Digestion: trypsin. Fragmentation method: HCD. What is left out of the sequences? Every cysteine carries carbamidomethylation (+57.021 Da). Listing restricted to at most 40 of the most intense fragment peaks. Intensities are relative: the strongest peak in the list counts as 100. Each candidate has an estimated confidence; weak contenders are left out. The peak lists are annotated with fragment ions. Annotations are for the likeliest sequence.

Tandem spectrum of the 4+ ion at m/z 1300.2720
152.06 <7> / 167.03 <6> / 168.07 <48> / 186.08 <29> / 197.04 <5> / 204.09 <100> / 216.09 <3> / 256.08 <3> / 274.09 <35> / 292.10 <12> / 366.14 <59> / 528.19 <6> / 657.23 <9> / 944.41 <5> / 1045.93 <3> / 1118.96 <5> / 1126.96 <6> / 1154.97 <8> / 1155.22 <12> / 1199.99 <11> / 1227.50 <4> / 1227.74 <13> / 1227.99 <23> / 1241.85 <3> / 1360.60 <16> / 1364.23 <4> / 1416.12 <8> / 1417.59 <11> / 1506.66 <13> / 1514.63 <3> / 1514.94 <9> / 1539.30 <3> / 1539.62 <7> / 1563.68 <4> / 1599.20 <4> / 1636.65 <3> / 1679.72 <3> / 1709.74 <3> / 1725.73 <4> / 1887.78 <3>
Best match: none found